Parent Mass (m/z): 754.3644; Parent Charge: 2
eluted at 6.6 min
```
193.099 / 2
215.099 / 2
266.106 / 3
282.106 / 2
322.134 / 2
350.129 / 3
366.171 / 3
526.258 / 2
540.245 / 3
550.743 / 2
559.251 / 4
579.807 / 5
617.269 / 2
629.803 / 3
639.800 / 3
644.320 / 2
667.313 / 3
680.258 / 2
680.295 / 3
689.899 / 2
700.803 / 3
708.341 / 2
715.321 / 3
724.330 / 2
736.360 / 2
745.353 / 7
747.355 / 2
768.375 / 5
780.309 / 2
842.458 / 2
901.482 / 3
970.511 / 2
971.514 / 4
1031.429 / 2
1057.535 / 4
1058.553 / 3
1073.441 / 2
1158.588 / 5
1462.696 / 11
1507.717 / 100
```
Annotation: parent 1507.717, parent-H2O(2+) 745.353, y11 1158.588, y11(2+) 579.807, y10 1057.535, b10(2+) 559.251, b2 350.129, y9 970.511, b10-NH3(2+) 550.743, a1 193.099, a2 322.134, b7 780.309, y12(2+) 644.320, y7 842.458
First choice: [+57.0215]-YETSAGNHVTFPK
Match confidence: fairly high
Calculated mass: 1506.7103 Da | Matched intensity: 65% | Cleavages seen: 7 of 12 | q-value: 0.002 | Protein match: Serine/threonine-protein kinase 31 (Stk31, Q99MW1) | Protein positions: 269-281 | Residues the ladder does not order: A5-G6, H8-T10, F11-K13

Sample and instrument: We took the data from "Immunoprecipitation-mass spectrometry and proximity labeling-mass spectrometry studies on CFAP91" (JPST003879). Sample organism: Mus musculus. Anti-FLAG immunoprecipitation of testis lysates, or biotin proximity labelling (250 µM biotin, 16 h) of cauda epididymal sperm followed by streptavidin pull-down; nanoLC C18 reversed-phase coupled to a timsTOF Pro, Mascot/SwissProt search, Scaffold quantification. Sample details: method: nanoLC-MS/MS, timsTOF Pro. The protein sample was treated with trypsin for digestion.